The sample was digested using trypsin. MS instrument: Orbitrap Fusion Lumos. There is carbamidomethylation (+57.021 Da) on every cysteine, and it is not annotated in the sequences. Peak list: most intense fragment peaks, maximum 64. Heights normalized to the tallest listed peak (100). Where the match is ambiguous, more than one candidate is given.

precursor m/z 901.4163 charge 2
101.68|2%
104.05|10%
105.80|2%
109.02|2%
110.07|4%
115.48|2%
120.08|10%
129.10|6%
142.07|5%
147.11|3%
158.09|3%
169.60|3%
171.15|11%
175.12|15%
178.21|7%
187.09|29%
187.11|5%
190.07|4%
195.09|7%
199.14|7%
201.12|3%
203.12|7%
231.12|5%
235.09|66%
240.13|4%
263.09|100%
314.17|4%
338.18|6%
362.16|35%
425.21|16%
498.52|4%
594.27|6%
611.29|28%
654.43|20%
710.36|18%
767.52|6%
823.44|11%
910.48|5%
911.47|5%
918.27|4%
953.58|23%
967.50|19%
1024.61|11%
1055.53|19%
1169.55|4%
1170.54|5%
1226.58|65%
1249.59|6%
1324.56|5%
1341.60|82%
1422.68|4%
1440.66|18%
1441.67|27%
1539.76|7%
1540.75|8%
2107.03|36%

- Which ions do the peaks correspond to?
  imm M (104.05) | y1-NH3 (158.09) | int. VV-CO (171.15) | y1 (175.12) | int. VV (199.14) | int. SI (201.12) | int. MV-CO (203.12) | int. MV (231.12) | a2 (235.09) | b2 (263.09) | int. VVD (314.17) | y2 (338.18) | b3 (362.16) | y3 (425.21) | y4-NH3 (594.27) | y4 (611.29) | y5 (710.36) | y6 (823.44) | y7 (910.48) | y8 (967.50) | y10 (1169.55) | y11 (1226.58) | y12-NH3 (1324.56) | y12 (1341.60) | y13-H2O (1422.68) | y13 (1440.66) | y13 iso1 (1441.67) | y14 (1539.76)

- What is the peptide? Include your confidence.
  MMVVDGDSGSIVWSYR, 0.99

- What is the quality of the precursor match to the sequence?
  Using the theoretical m/z of 901.4160, one obtains an error of +0.3 ppm.